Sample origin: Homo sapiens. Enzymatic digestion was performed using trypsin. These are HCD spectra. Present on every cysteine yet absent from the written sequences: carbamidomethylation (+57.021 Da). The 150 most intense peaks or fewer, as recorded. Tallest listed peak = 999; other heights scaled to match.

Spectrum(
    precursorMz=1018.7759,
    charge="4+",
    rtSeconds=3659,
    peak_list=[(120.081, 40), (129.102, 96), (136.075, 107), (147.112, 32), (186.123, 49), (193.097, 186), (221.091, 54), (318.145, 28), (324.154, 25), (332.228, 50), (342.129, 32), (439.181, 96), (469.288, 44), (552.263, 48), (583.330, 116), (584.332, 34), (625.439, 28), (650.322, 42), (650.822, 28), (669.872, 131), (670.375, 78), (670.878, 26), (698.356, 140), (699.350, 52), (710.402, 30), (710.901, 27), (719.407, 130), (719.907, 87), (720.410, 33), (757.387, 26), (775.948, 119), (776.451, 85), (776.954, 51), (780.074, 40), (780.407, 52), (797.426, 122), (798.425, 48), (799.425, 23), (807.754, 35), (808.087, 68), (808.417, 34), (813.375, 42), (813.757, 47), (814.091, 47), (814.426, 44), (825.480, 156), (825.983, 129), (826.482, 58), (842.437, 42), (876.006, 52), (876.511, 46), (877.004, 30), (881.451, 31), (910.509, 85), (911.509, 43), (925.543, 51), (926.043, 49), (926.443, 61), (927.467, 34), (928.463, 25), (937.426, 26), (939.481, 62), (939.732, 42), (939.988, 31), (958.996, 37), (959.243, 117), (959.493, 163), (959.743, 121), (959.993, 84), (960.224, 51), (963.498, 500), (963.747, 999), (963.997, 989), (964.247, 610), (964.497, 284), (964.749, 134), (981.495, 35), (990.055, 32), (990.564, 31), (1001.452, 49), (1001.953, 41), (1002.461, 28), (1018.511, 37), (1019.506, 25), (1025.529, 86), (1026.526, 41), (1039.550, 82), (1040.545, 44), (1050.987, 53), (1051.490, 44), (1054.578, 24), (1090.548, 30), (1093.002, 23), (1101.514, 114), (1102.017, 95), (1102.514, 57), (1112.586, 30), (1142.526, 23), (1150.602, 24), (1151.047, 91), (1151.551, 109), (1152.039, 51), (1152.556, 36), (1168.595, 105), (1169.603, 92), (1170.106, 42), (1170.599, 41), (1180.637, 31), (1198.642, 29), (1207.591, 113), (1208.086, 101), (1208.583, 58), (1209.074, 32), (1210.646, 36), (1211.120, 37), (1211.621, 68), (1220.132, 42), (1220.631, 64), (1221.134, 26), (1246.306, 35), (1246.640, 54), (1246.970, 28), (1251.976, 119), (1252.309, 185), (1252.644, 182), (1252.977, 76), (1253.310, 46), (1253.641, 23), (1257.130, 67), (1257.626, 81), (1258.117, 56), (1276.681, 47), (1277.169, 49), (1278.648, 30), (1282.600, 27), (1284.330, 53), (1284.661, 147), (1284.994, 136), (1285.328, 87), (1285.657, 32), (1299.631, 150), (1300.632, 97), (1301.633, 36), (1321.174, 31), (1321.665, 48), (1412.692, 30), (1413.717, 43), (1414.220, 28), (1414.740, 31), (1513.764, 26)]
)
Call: GYPPEDIFNLVGKKVLVTVEEDDTIMEELVDNHGKK selected as M+1 (85%)
PTMs: none | Intensity explained: 63% | Cleavages seen: 21 of 35 | From protein: N-acetylneuraminate-9-phosphate synthase (NANS, Q9NR45) | Protein positions: 321-356 | Taxon: Homo sapiens | Stretches of unproven order: G1-Y2, P4-V11, G12-K13, E20-D23, T24-I25, G34-K35
Assigned peaks: 120.08 immonium F | 129.10 y1-H2O | 136.08 immonium Y | 147.11 y1 | 193.10 a2 | 221.09 b2 | 318.15 b3 | 324.15 int PPE | 332.23 y3 | 342.13 int PED | 439.18 int PPED | 469.29 y4 | 552.26 int PPEDI | 583.33 y5 | 584.33 y5 13C | 650.32 y11++ | 650.82 y11++ 13C | 698.36 y6 | 757.39 y13++ | 797.43 y7 | 798.43 y7 13C | 799.43 y7 13C2 | 910.51 y8 | 911.51 y8 13C | 963.50 y34++++ | 963.75 y34++++ 13C | 964.00 y34++++ 13C2 | 964.25 y34++++ 13C3 | 1001.45 y17++ | 1001.95 y17++ 13C | 1002.46 y17++ 13C2 | 1039.55 y9 | 1040.55 y9 13C | 1050.99 y18++ | 1051.49 y18++ 13C | 1093.00 y19-NH3++ | 1101.51 y19++ | 1102.02 y19++ 13C | 1102.51 y19++ 13C2 | 1142.53 y20-NH3++ | 1151.05 y20++ | 1151.55 y20++ 13C | 1168.60 y10 | 1169.60 y10 13C | 1170.60 y10 13C2 | 1207.59 y21++ | 1208.09 y21++ 13C | 1208.58 y21++ 13C2 | 1251.98 y33+++ | 1252.31 y33+++ 13C | 1252.64 y33+++ 13C2 | 1252.98 y33+++ 13C3 | 1257.13 y22++ | 1257.63 y22++ 13C | 1258.12 y22++ 13C2 | 1282.60 y11-NH3 | 1284.33 y34+++ | 1284.66 y34+++ 13C | 1284.99 y34+++ 13C2 | 1285.33 y34+++ 13C3 | 1299.63 y11 | 1300.63 y11 13C | 1301.63 y11 13C2 | 1321.17 y23++ | 1321.67 y23++ 13C | 1413.72 y25++ | 1414.22 y25++ 13C | 1513.76 y13